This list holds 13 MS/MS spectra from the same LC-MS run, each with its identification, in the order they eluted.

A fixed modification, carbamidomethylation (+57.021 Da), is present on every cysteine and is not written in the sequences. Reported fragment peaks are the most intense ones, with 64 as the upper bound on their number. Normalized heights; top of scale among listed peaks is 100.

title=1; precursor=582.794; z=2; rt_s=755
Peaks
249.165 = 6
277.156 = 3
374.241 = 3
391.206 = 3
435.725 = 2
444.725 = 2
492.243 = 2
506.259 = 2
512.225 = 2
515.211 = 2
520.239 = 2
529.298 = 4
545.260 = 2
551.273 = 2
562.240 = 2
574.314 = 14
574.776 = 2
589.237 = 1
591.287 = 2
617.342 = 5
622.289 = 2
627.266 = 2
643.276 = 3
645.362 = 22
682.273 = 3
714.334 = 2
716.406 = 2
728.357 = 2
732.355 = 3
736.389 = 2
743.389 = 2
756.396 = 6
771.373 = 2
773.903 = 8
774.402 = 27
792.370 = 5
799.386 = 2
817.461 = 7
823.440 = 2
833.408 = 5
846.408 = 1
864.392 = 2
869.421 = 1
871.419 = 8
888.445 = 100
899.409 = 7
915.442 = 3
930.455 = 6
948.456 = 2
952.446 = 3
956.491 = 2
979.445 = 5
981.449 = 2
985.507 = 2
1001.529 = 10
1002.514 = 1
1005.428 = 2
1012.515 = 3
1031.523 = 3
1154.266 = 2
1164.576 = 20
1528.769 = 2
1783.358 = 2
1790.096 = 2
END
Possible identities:
  YINEAEAAGVK [probable, 90%]
Modifications: none | Molecular formula: C51H81N13O18 | Matched intensity: 56%
Assignments: b(2) = 277.156, y(4) = 374.241, y(9)-H2O++ = 435.725, y(9)++ = 444.725, a(4) = 492.243, b(4) = 520.239, y(6) = 574.314, b(5) = 591.287, y(7) = 645.362, y(8)-H2O = 756.396, y(8) = 774.402, y(9)-NH3 = 871.419, y(9) = 888.445, y(10) = 1001.529
Likely also present: TVVRPYTPTNVNEEK [z=3] - b(6) = 716.406, y(6) = 732.355, b(7) = 817.461, y(7) = 833.408, y(8) = 930.455

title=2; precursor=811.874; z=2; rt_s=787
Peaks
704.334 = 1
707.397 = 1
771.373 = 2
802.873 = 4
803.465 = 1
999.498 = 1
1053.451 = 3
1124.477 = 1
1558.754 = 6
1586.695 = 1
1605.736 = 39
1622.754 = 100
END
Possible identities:
  QSGLLAHYESQM(ox)DK [probable, 90%]
Modifications: oxidation on M12 | Molecular formula: C68H107N19O25S | Matched intensity: 69%
Assignments: y(12)++ = 704.334, b(7) = 707.397, parent-H2O++ = 802.873, b(9) = 999.498, y(8) = 1053.451, y(9) = 1124.477, parent = 1622.754

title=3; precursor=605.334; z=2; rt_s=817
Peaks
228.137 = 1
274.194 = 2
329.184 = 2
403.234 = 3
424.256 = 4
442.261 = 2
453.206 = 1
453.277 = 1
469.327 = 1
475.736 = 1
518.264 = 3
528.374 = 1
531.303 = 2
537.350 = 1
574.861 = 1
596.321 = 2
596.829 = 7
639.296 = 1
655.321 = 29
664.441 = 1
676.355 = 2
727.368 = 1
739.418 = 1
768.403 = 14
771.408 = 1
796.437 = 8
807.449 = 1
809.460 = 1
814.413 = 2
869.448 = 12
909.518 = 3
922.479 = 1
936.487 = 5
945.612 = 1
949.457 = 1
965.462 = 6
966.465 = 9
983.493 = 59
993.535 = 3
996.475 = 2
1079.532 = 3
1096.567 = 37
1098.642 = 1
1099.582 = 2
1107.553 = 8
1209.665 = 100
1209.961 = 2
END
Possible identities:
  ILNTLHDEVR [secure, 99%]
Modifications: none | Molecular formula: C52H88N16O17 | Matched intensity: 85% | Organism: Phytophthora nicotianae
Assignments: internal LN = 228.137, y(2) = 274.194, internal LNT = 329.184, y(3) = 403.234, b(4)-H2O = 424.256, b(4) = 442.261, y(4) = 518.264, b(5)-H2O = 537.350, parent-H2O++ = 596.321, parent-NH3++ = 596.829, y(5) = 655.321, y(6) = 768.403, b(7) = 807.449, y(7) = 869.448, b(8) = 936.487, y(8)-H2O = 965.462, y(8)-NH3 = 966.465, y(8) = 983.493, y(9)-NH3 = 1079.532, y(9) = 1096.567, parent = 1209.665

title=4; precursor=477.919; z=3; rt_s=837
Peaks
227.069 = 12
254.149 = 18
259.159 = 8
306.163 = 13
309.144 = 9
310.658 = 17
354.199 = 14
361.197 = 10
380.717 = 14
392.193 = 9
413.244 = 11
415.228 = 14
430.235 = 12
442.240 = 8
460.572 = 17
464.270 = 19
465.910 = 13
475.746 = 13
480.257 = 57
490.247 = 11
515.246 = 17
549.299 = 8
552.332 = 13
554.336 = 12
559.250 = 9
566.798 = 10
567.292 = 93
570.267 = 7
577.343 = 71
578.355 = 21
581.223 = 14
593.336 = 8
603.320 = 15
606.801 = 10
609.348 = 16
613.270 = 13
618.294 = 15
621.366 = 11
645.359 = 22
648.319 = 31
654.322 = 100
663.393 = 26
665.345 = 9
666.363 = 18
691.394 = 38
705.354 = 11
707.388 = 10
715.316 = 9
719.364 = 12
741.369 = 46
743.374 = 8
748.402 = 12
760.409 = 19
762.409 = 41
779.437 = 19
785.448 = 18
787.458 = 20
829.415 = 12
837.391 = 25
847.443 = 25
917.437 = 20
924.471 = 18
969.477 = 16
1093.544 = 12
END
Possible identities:
  ALHAALNSSSSAFR [probable, 90%]
Modifications: none | Molecular formula: C61H98N20O20 | Matched intensity: 40%
Assignments: b(5) = 464.270, y(9)-H2O++ = 475.746, y(4) = 480.257, y(5) = 567.292, b(6) = 577.343, y(6) = 654.322, a(7) = 663.393, b(7) = 691.394, b(8)-H2O = 760.409, y(8)-H2O = 837.391, b(9)-H2O = 847.443, b(12)-NH3 = 1093.544

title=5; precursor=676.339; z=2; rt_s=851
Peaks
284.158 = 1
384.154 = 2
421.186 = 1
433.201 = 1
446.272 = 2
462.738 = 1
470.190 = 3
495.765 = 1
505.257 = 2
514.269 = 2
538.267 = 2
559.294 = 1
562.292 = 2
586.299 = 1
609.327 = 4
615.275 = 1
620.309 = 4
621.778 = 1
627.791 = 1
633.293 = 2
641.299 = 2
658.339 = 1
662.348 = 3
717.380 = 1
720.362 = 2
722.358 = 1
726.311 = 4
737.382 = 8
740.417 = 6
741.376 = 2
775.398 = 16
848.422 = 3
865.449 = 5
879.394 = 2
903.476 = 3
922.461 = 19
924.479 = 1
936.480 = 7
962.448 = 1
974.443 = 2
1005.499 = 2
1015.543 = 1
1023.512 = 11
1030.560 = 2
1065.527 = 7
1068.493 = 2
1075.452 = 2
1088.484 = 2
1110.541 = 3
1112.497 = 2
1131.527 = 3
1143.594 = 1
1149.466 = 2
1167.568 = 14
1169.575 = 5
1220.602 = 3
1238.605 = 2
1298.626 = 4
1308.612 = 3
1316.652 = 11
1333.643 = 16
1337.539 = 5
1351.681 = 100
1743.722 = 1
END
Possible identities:
  LAGSTFVNGSSPSK [probable, 90%]
Modifications: none | Molecular formula: C58H94N16O21 | Matched intensity: 53%
Assignments: y(5) = 505.257, b(6)-H2O = 559.294, y(6) = 562.292, y(8) = 775.398, y(9) = 922.461, y(10)-H2O = 1005.499, y(10) = 1023.512, y(11) = 1110.541, y(12) = 1167.568, y(13)-H2O = 1220.602, y(13) = 1238.605, parent = 1351.681

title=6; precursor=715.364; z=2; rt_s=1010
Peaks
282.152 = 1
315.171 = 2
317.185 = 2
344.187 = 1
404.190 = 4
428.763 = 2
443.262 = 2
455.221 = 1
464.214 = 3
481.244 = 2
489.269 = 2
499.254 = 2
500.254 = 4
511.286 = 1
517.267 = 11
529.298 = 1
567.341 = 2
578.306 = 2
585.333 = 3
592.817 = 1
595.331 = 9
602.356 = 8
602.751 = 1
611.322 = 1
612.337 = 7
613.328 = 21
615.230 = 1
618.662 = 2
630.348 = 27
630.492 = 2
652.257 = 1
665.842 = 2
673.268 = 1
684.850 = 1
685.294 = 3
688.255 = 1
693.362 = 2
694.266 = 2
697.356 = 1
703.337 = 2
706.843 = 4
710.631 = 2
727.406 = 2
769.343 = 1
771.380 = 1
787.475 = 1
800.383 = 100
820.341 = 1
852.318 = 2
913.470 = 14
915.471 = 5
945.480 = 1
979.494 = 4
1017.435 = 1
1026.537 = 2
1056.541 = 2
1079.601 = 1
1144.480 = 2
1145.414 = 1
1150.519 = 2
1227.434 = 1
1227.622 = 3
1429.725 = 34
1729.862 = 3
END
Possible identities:
  TTSNLIPPSDAADK [probable, 90%]
Modifications: none | Molecular formula: C60H100N16O24 | Matched intensity: 72%
Assignments: y(3)-H2O = 315.171, a(5) = 489.269, b(5)-H2O = 499.254, b(5) = 517.267, a(6) = 602.356, b(6)-H2O = 612.337, b(6)-NH3 = 613.328, b(6) = 630.348, y(7) = 703.337, parent-NH3++ = 706.843, b(7) = 727.406, y(8) = 800.383, y(9) = 913.470, y(10) = 1026.537, y(12) = 1227.622, parent = 1429.725

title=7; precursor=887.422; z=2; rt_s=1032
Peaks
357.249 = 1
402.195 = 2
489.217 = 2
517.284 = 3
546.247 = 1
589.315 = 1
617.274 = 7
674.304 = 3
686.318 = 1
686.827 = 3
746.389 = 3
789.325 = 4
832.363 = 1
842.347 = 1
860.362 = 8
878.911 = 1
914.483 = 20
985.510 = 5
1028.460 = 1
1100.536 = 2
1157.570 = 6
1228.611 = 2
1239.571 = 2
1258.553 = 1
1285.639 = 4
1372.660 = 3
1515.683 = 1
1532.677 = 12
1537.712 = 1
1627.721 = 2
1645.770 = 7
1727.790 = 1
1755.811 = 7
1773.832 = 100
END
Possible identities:
  GAICSGAGDAPAGTACPLK [secure, 99%]
Modifications: only the fixed ones | Molecular formula: C72H120N22O26S2 | Matched intensity: 93%
Assignments: y(3) = 357.249, b(5) = 489.217, y(4) = 517.284, b(6) = 546.247, b(7) = 617.274, b(8) = 674.304, y(15)++ = 686.827, y(7) = 746.389, b(9) = 789.325, a(10) = 832.363, b(10)-H2O = 842.347, b(10) = 860.362, parent-NH3++ = 878.911, y(9) = 914.483, y(10) = 985.510, b(12) = 1028.460, y(11) = 1100.536, y(12) = 1157.570, y(13) = 1228.611, b(15)-H2O = 1239.571, y(14) = 1285.639, y(15) = 1372.660, y(16)-NH3 = 1515.683, y(16) = 1532.677, b(18) = 1627.721, y(17) = 1645.770, parent = 1773.832

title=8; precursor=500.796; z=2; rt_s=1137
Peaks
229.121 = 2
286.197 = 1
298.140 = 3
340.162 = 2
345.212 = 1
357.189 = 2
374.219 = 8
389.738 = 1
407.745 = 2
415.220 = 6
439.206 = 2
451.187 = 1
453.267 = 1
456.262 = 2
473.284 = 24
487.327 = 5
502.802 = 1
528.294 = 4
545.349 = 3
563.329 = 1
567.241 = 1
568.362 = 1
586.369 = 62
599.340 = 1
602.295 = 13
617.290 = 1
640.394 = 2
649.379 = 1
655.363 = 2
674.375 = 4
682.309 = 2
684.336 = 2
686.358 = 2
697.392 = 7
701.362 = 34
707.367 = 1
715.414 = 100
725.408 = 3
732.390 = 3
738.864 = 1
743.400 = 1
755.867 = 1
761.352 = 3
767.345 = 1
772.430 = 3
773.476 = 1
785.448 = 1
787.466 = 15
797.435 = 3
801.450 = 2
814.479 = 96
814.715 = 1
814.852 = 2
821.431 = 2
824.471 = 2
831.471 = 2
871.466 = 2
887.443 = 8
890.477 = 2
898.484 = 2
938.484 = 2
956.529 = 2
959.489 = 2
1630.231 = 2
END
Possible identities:
  SVVEIVQAR [secure, 99%]
Modifications: none | Molecular formula: C43H77N13O14 | Matched intensity: 66%
Assignments: internal VE = 229.121, y(3)-NH3 = 357.189, y(3) = 374.219, y(7)++ = 407.745, b(4) = 415.220, y(4)-NH3 = 456.262, y(4) = 473.284, y(5) = 586.369, y(6)-H2O = 697.392, y(6) = 715.414, y(7) = 814.479

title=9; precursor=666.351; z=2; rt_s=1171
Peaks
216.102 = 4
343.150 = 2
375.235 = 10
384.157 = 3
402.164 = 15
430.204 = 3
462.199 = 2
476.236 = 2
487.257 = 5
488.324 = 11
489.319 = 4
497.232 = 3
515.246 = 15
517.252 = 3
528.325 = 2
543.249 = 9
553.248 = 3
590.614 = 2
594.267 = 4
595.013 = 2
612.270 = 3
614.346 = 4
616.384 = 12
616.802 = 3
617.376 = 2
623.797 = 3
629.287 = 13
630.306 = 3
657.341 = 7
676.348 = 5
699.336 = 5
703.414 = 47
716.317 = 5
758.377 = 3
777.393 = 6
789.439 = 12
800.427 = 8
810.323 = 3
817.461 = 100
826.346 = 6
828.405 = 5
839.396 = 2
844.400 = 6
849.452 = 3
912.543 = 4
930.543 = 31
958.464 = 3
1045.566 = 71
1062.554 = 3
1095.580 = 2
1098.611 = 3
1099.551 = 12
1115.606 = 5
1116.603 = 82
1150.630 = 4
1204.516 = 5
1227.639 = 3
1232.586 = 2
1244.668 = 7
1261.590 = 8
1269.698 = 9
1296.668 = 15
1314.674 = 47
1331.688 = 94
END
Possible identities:
  SQADINSQLSIR [secure, 99%]
Modifications: none | Molecular formula: C54H94N18O21 | Matched intensity: 60%
Assignments: b(2) = 216.102, y(3) = 375.235, b(4)-H2O = 384.157, b(4) = 402.164, a(5) = 487.257, y(4) = 488.324, b(5)-H2O = 497.232, b(5) = 515.246, b(6)-NH3 = 612.270, y(5) = 616.384, b(6) = 629.287, parent-H2O++ = 657.341, y(6) = 703.414, b(7) = 716.317, y(7)-NH3 = 800.427, y(7) = 817.461, b(8) = 844.400, y(8)-H2O = 912.543, y(8) = 930.543, y(9) = 1045.566, y(10)-H2O = 1098.611, y(10) = 1116.603, y(11)-NH3 = 1227.639, y(11) = 1244.668

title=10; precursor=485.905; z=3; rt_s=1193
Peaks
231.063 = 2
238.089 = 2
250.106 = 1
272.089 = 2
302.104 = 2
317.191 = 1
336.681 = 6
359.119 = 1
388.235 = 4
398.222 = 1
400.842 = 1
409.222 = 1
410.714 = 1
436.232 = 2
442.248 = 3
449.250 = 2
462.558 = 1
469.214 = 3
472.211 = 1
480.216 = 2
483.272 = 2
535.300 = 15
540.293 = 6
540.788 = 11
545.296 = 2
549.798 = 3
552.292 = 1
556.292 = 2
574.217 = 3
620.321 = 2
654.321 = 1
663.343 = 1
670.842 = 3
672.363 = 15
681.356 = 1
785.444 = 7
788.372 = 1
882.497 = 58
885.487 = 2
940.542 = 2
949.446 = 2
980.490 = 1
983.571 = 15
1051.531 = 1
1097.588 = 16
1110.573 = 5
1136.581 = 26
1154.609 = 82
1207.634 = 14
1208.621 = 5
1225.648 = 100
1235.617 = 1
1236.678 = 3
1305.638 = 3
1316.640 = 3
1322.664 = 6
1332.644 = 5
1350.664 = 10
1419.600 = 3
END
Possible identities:
  DDAGNTPLHFAAAR [secure, 99%]
Modifications: none | Molecular formula: C62H94N20O21 | Matched intensity: 81%
Assignments: b(2) = 231.063, b(3) = 302.104, y(3) = 317.191, y(6)++ = 336.681, b(4) = 359.119, y(4) = 388.235, internal LHF = 398.222, y(12)+++ = 409.222, internal TPLH = 449.250, y(9)-H2O++ = 483.272, y(5) = 535.300, y(10)-H2O++ = 540.293, y(10)-NH3++ = 540.788, b(6) = 574.217, y(13)++ = 670.842, y(6) = 672.363, y(7) = 785.444, y(8) = 882.497, y(10) = 1097.588, y(11)-H2O = 1136.581, y(11) = 1154.609, y(12)-H2O = 1207.634, y(12)-NH3 = 1208.621, y(12) = 1225.648, y(13)-H2O = 1322.664

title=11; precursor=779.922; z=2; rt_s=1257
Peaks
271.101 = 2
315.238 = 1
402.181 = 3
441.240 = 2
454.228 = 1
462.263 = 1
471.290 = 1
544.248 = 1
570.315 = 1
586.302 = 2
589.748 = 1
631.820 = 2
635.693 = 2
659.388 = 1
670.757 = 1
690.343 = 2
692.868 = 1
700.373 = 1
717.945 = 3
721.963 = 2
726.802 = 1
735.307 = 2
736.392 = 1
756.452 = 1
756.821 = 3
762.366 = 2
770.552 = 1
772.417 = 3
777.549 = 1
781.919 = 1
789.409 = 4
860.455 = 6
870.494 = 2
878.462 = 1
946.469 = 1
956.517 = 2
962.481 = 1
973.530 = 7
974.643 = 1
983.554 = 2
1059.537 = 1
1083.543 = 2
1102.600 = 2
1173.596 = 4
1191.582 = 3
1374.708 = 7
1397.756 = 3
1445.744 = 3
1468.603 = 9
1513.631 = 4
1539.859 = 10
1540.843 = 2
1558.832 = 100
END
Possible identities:
  LALCQIAVGDDKQK [probable, 90%]
Modifications: only the fixed ones | Molecular formula: C66H115N19O22S | Matched intensity: 58%
Assignments: b(5) = 586.302, y(6) = 690.343, y(7) = 789.409, y(8) = 860.455, y(9) = 973.530, y(12) = 1374.708, y(13) = 1445.744, parent = 1558.832

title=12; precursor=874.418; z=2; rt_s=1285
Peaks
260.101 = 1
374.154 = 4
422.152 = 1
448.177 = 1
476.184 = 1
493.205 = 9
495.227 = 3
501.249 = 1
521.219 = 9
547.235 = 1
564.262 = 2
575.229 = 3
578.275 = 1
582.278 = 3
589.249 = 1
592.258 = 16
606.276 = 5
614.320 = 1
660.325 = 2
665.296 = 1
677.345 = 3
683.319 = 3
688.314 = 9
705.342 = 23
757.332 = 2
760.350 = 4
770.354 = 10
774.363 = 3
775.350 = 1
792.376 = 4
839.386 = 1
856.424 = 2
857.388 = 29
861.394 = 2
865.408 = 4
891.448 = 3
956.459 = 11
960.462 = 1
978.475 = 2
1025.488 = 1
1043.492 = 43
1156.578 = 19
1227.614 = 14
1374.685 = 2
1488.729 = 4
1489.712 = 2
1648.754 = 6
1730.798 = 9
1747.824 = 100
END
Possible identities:
  VCNFAISVSSTSSSSSK [secure, 99%]
Modifications: only the fixed ones | Molecular formula: C71H118N20O29S | Matched intensity: 87%
Assignments: b(3) = 374.154, internal CNF = 422.152, b(4) = 521.219, y(6)-H2O = 564.262, b(5)-NH3 = 575.229, y(6) = 582.278, b(5) = 592.258, a(6) = 677.345, y(7) = 683.319, b(6)-NH3 = 688.314, b(6) = 705.342, y(8) = 770.354, b(7)-H2O = 774.363, b(7)-NH3 = 775.350, b(7) = 792.376, y(9)-H2O = 839.386, y(9) = 857.388, parent-H2O++ = 865.408, b(8) = 891.448, y(10) = 956.459, b(9)-H2O = 960.462, b(9) = 978.475, y(11)-H2O = 1025.488, y(11) = 1043.492, y(12) = 1156.578, y(13) = 1227.614, y(14) = 1374.685, y(15) = 1488.729, y(16) = 1648.754, parent = 1747.824

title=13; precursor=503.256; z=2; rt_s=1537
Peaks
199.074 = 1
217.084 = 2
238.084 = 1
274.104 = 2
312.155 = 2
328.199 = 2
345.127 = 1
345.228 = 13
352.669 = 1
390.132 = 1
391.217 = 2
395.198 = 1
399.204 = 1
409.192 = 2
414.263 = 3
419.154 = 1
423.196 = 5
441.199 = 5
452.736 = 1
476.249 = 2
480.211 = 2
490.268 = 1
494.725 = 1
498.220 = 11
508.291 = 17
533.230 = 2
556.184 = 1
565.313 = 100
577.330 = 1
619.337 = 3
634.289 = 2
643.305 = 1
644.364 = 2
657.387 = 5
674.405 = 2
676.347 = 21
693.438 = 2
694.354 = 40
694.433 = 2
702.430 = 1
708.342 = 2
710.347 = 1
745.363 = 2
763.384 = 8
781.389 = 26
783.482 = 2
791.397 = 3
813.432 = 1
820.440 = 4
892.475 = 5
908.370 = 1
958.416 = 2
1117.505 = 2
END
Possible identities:
  (pyro)-QISEGYIGR [secure, 99%]
Modifications: cyclisation to pyroglutamate on the N-terminus | Molecular formula: C44H68N12O15 | Matched intensity: 77% | Organism: Phytophthora nicotianae
Assignments: internal SE-H2O = 199.074, internal SE = 217.084, internal SEG = 274.104, b(3) = 312.155, y(3)-NH3 = 328.199, y(3) = 345.228, b(4) = 441.199, b(5)-H2O = 480.211, b(5) = 498.220, y(4) = 508.291, y(5) = 565.313, y(6)-H2O = 676.347, y(6) = 694.354, y(7)-H2O = 763.384, y(7) = 781.389

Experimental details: The biological source of the sample is Phytophthora nicotianae. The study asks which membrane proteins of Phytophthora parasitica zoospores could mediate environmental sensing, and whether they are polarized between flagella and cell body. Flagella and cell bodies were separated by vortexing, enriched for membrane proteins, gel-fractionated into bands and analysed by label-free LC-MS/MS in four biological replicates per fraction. The sample: material: zoospore flagella membrane fraction; time: zoospore stage; medium: V8 liquid medium, then 2% water agar for 7 days, zoospores released in water; extract: membrane-enriched (Mem-PER), SDS-PAGE gel band in-gel tryptic digest. The proteins underwent trypsin digestion. Source instrument: timsTOF Pro.